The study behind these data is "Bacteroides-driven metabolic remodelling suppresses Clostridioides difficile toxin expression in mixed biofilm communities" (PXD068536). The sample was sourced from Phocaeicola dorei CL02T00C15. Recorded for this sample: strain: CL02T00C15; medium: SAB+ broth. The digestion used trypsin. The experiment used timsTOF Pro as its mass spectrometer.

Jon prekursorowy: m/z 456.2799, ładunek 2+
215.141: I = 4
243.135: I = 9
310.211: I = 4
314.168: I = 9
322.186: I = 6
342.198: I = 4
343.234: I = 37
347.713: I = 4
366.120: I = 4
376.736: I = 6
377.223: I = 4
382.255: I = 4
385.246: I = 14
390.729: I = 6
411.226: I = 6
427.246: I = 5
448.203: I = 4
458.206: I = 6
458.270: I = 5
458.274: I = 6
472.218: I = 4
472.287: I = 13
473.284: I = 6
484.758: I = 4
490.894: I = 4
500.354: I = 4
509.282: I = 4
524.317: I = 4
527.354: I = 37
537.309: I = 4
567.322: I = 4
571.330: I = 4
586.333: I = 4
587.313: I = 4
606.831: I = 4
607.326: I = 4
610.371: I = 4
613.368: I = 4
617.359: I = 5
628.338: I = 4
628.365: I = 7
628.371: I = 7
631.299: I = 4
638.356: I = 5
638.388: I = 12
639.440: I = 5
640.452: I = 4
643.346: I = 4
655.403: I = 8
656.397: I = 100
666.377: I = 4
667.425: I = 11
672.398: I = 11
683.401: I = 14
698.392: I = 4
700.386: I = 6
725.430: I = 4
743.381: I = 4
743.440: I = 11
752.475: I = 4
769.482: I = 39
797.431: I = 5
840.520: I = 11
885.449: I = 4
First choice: AAIEALPVK
Assignment confidence: confident, 99%
Modifications: none
Calculated monoisotopic mass: 910.5488 Da
Precursor error: -3.9 ppm
Explained intensity: 53%
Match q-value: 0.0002
Protein: Dabb family protein (CE91St7_26550, A0A076J6J2)
Protein positions: 28-36
Observed mass: 910.545 Da
Peaks accounted for:
m/z 343.234: y3+
m/z 527.354: y5+
m/z 656.397: y6+
m/z 769.482: y7+
m/z 385.246: y7++
m/z 840.520: y8+
m/z 666.377: b7+
m/z 638.388: y6-H2O+
m/z 376.736: y7-NH3++
m/z 215.141: IE-CO internal
m/z 243.135: IE internal
m/z 310.211: LPV internal
m/z 314.168: AIE internal
m/z 411.226: EALP internal